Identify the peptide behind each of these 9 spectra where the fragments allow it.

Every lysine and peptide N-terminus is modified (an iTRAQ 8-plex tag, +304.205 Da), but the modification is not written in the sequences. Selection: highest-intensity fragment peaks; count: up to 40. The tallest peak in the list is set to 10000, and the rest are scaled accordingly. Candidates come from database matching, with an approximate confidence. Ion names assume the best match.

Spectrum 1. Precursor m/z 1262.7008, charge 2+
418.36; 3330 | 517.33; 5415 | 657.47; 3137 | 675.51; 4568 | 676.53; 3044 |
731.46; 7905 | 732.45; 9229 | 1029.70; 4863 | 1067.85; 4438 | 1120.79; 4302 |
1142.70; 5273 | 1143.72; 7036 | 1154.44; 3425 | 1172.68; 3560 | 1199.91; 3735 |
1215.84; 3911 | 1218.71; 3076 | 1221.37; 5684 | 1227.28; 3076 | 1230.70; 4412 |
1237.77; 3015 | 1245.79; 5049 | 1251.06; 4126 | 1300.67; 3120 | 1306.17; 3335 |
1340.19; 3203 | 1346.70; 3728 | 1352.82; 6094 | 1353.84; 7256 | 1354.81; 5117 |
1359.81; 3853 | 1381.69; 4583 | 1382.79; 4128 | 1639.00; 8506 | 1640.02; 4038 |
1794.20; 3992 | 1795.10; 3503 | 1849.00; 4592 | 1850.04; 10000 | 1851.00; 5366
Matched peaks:
y6: 731.46
y10: 1142.70
y12: 1352.82
y17: 1850.04
b1: 418.36
b2: 517.33
b4: 675.51
b9: 1172.68
b4-H2O: 657.47
y17 iso1: 1851.00
Peptide: LVGTPN[+0.9840]PSTPLPNTVPQFIAR
Probability: 0.35
Competing matches: none close

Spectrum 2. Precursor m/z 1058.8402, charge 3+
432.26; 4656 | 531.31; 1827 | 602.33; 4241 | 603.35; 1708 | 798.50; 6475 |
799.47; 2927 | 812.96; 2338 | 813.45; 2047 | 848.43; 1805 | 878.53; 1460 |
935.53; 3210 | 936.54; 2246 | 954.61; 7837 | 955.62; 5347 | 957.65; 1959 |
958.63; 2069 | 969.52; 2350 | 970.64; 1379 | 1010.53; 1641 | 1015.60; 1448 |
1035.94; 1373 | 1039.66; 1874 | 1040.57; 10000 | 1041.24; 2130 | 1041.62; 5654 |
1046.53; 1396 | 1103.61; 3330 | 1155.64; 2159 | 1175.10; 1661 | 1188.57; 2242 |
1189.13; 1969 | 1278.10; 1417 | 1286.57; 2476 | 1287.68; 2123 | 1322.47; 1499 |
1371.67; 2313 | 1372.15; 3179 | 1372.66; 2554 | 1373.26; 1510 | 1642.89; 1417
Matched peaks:
y3: 432.26
y4: 531.31
y5: 602.33
y7: 798.50
y9: 969.52
y10: 1040.57
y11: 1155.64
y22^2: 1035.94
b5: 848.43
b6: 935.53
b8: 1103.61
b15: 1642.89
b23^2: 1188.57
b25^2: 1286.57
b26^2: 1322.47
b27^2: 1372.15
b15-H2O^2: 812.96
b18-H2O^2: 957.65
y5 iso1: 603.35
y7 iso1: 799.47
b6 iso1: 936.54
y9 iso1: 970.64
Peptide: VEGEESPAGPAAATASSN[+0.9840]SDAGNPVAVQER selected as M+1
Probability: 0.90
Competing matches: none close

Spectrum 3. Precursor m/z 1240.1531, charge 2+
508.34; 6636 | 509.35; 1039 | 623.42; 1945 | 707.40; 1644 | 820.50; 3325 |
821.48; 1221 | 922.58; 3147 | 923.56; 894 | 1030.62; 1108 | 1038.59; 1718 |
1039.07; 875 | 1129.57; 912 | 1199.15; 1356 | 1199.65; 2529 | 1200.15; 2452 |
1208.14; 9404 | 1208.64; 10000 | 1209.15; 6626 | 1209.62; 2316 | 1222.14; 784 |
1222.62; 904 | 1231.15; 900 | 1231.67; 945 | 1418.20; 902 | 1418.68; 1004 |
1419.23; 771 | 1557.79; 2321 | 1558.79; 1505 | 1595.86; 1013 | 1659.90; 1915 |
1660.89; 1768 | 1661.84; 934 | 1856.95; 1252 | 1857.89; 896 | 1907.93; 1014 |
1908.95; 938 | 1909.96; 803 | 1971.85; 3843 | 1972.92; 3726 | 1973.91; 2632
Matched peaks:
y2: 508.34
y3: 623.42
y5: 922.58
y11: 1659.90
b4: 707.40
b5: 820.50
b7: 1030.62
b11: 1557.79
b13: 1856.95
b14: 1971.85
precursor-H2O^2: 1231.15
y2 iso1: 509.35
b5 iso1: 821.48
y5 iso1: 923.56
b11 iso1: 1558.79
y11 iso1: 1660.89
b13 iso1: 1857.89
b14 iso1: 1972.92
Peptide: SVSELPIM[+15.9949]HQDWLN[+0.9840]GK
Probability: 0.90
Competing matches: none close

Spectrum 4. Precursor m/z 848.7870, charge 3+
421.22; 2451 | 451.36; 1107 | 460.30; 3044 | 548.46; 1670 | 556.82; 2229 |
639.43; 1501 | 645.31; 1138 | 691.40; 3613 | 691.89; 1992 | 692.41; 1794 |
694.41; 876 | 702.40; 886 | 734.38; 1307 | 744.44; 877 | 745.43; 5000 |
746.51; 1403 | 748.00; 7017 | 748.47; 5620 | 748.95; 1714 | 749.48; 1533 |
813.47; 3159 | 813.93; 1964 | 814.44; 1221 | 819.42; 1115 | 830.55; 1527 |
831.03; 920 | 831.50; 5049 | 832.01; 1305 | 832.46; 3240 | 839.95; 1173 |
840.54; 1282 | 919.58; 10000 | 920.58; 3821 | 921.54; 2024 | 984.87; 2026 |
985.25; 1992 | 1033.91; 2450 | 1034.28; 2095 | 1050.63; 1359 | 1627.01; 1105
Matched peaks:
y1: 451.36
y3: 694.41
y6: 1050.63
b9^2: 691.40
b10^2: 748.00
y5^2 or b5^2: 460.30
y11^2 or b11^2: 813.47
y5 or b5: 919.58
Peptide: TIDWVSFVEIMPQN[+0.9840]QK
Probability: 0.55
Competing matches: TIDWVSFVEIMPQNQ[+0.9840]K, 0.30
Localization is not certain.

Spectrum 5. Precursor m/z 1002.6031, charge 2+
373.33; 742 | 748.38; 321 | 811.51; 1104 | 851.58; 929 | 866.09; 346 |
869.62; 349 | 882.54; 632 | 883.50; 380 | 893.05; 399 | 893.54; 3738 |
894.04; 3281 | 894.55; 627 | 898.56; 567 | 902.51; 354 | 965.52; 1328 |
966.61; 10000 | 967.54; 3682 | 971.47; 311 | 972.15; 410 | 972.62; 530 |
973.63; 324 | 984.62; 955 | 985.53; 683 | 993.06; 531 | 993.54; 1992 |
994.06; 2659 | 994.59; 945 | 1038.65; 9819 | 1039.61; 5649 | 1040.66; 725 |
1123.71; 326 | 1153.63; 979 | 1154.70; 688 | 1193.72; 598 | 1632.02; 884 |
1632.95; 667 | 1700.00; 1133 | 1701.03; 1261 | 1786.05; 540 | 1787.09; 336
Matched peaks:
y3: 373.33
y7: 811.51
y8: 882.54
y10: 1038.65
y11: 1153.63
b2: 851.58
b3: 966.61
b6: 1193.72
b10: 1632.02
b11^2: 866.09
precursor-H2O^2: 993.54
y8 iso1: 883.50
b3 iso1: 967.54
y10 iso1: 1039.61
y11 iso1: 1154.70
b10 iso1: 1632.95
Peptide: NKN[+0.9840]GVAPIIDVVR
Probability: 0.99
Competing matches: none close

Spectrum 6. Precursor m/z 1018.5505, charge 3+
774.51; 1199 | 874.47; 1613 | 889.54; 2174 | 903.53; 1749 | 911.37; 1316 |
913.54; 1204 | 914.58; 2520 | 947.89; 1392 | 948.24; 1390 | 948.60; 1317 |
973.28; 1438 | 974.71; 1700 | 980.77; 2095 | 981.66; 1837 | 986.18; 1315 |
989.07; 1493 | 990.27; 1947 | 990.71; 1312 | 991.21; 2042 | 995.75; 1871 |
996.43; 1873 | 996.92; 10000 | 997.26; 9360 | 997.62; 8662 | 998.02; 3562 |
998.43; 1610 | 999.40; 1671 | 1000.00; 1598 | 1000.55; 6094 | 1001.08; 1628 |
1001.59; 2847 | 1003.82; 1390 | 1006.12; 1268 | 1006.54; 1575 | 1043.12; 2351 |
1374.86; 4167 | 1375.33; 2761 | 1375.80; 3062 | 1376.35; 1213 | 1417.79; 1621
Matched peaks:
y3: 980.77
y11^2: 995.75
b6: 948.60
Peptide: GITWGEDTLM[+15.9949]EYLENPKK selected as M+1
Probability: 0.50
Competing matches: none close

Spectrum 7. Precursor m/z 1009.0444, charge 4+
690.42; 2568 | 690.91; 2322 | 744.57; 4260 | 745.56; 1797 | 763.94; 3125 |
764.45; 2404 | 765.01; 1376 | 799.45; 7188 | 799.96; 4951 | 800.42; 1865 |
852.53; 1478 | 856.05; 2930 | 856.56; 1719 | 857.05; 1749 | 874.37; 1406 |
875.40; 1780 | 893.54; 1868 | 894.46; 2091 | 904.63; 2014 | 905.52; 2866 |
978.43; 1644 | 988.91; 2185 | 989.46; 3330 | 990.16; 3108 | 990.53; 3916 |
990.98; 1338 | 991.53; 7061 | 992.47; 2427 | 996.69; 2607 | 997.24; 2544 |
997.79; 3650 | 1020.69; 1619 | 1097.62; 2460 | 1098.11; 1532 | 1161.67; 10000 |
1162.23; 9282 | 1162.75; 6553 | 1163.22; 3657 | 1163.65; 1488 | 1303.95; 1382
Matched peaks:
y4: 744.57
y9: 1303.95
y12^2: 991.53
y16^2: 1161.67
b15^2: 904.63
b17^2: 997.79
y4 iso1: 745.56
Peptide: GSMVGPFQEAAFALPVSGMDKPVFTDPPVK selected as M+1
Probability: 0.55
Competing matches: none close

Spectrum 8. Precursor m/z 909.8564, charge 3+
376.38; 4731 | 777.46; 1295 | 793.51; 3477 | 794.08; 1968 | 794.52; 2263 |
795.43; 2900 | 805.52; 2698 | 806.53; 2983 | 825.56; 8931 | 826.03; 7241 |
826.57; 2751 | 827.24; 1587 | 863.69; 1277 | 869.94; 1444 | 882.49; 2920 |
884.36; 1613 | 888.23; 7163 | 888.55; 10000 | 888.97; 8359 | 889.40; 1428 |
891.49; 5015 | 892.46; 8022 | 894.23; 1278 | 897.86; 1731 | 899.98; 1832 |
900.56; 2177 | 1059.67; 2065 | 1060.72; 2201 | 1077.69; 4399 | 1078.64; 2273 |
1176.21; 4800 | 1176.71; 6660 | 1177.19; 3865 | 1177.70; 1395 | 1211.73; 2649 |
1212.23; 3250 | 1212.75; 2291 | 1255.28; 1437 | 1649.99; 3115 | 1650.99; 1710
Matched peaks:
y8^2: 777.46
y9^2: 826.03
y10^2: 882.49
y15^2: 1176.71
b1: 376.38
b5: 863.69
b7: 1077.69
b7-H2O: 1059.67
b7-NH3: 1060.72
b7 iso1: 1078.64
Peptide: APQVYTIPPPKEQ[+0.9840]M[+15.9949]AK
Probability: 0.45
Competing matches: APQVYTIPPPKEQM[+15.9949]AK selected as M+1, 0.15
The 1 Da shift has two readings: isotope or deamidation.

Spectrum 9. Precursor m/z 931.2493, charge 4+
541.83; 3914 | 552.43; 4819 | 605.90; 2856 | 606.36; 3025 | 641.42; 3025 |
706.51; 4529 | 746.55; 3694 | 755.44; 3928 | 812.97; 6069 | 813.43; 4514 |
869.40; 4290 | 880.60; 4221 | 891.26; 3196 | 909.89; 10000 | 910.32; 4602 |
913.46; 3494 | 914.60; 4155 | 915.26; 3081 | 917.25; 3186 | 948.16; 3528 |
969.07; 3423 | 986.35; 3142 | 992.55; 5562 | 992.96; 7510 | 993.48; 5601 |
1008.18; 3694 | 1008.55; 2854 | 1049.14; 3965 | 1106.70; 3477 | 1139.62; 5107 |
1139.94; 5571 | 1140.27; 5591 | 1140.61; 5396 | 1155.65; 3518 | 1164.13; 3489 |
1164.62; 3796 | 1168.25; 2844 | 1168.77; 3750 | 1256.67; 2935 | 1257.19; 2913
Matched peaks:
y2: 552.43
y5: 880.60
y13^2: 1049.14
y14^2: 1106.70
y15^2: 1164.62
y17^2: 1256.67
b4: 746.55
b7^2: 541.83
b8^2: 605.90
b9^2: 641.42
b11^2: 755.44
b12^2: 812.97
b13^2: 869.40
b18^2: 1155.65
b20^3: 948.16
b15^2 or y20^3: 969.07
y12^2 or y21^3: 992.96
Peptide: ALQEAHQQALDDLQAEEDKVNTLTK selected as M+1
Probability: 0.90
Competing matches: none close

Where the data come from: Biological source: Rattus norvegicus. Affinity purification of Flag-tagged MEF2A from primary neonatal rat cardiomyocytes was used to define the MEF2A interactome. Recorded for this sample: strain: Sprague Dawley; material: primary neonatal cardiomyocytes; treatment: anti-Flag immunoprecipitation; medium: DMEM/F12 with 10% fetal bovine serum; mixed conditions: 3 Flag-MEF2A transfected and 3 non-transfected control IPs. Cleavage enzyme: trypsin. Acquired on Orbitrap Fusion with CID. The fragment scans are low resolution (about ±0.5 m/z).